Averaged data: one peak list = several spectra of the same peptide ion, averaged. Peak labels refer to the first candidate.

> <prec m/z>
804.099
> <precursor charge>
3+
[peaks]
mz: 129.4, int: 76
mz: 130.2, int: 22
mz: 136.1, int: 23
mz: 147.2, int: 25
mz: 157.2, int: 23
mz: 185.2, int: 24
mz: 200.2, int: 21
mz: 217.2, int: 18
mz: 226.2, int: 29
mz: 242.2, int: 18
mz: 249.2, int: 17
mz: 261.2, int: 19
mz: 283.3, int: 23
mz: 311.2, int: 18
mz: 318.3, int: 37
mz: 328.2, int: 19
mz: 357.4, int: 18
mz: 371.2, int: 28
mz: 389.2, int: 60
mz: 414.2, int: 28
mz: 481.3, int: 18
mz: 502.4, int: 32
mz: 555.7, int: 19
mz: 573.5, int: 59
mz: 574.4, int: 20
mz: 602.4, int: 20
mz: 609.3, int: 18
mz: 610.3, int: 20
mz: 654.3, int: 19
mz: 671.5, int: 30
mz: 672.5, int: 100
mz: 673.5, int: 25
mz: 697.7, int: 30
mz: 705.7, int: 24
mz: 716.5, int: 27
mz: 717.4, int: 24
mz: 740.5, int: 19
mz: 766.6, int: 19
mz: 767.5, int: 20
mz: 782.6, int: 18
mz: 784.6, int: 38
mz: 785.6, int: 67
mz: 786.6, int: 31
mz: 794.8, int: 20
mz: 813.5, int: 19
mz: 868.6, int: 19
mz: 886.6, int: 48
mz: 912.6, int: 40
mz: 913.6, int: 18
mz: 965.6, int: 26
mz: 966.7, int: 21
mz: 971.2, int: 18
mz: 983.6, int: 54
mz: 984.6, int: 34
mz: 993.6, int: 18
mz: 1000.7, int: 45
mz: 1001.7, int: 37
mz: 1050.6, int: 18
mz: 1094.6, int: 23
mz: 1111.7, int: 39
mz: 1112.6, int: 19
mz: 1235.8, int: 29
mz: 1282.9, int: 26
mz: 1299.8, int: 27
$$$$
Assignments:
147.2  y1 +K
261.2  y2 +N
318.3  y3 +G
389.2  y4 +A
502.4  y5 +L
573.5  y6 +A
672.5  y7 +V
785.6  y8 +I
886.6  y9 +T
1000.7  y10 +N
1299.8  y13 +GNQ
414.2  b3 +KWV
671.5  b5 +QE
784.6  b6 +L
912.6  b7 +Q
983.6  b8 +A
1111.7  b9 +Q
813.5  b14^2
868.6  y9-18
766.6  b6-18
965.6  b8-18
1094.6  b9-17
767.5  b6-17 or y8-18
574.4  y6 13C
673.5  y7 13C
786.6  y8 13C
913.6  b7 13C
984.6  b8 13C
1001.7  y10 13C
1112.6  b9 13C
Assignment: KWVQELQAQGNQNTIVALAGNK
Match probability: 0.99
Alternatives: none close
Chemical formula: C105H172N32O33
Calculated monoisotopic mass: 2409.2765 Da
Backbone bonds with an ion: 16 of 21
Stretches of unproven order: K1-V3, Q4-E5, G10-Q12

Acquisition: Sample species: Zea mays. The peptide ions were fragmented by HCD. Fragment m/z values are accurate only to about 0.5.